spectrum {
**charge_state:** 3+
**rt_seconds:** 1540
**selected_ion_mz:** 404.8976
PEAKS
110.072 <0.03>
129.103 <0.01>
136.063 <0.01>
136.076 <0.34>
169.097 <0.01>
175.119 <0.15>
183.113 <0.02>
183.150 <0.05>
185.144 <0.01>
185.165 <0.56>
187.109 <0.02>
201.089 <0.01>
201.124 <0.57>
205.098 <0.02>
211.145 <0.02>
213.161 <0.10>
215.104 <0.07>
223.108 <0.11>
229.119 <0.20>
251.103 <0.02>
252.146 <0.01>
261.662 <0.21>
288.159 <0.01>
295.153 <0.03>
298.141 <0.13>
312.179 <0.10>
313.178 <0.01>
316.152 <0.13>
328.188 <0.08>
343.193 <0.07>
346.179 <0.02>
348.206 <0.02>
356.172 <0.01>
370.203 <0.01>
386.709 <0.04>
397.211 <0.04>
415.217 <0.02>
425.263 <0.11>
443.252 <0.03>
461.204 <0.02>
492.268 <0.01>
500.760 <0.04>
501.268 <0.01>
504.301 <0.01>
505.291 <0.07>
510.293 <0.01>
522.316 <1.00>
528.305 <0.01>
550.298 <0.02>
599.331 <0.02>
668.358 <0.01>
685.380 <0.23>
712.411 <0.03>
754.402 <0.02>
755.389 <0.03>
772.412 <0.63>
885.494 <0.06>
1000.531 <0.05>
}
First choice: LVDLSYPLHR, probability 99%
Modified residues: none
Molecular formula: C56H89N15O15
Mass error: +3.9 ppm
Bonds covered: 9 of 9
From protein: Threonine--tRNA ligase (thrS, A0A1M6F7E6)
Residues: 44-53
Measured neutral mass: 1211.671 Da
Peak assignments:
- 522.32: y4
- 772.41: y6
- 201.12: int(LS)
- 185.17: a2
- 136.08: Y immonium
- 685.38: y5
- 261.66: y4(2+)
- 229.12: int(DL)
- 175.12: y1
- 298.14: int(DLS-H2O)
- 316.15: int(DLS)
- 425.26: y3
- 223.11: int(SY-CO)
- 312.18: y2
- 213.16: b2
- 328.19: b3
- 343.19: y5(2+)
- 215.10: int(VD)
- 505.29: y4-NH3
- 885.49: y7
- 1000.53: y8
- 183.15: int(PL-CO)
- 386.71: y6(2+)
- 500.76: y8(2+)
- 110.07: H immonium
- 755.39: y6-NH3
- 443.25: y7(2+)
- 295.15: y2-NH3
- 550.30: y9(2+)
- 415.22: int(VDLS)
- 251.10: int(SY)
- 183.11: int(LS-H2O)
- 754.40: y6-H2O
- 211.15: int(PL)
- 348.21: int(PLH)
- 187.11: int(VD-CO)
- 528.31: b5
- 504.30: y4-H2O
- 510.29: b5-H2O
- 668.36: y5-NH3

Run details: Sample: Desulfofundulus sp. TPOSR. Recorded for this sample: strain: TPOSR (DSM 110707); genome: GCF_011393055.1; material: cells; treatment: lactate (20 mM) as electron donor; time: mid-exponential phase. The peptides result from digestion with trypsin. Acquisition: HCD on Orbitrap Exploris 480.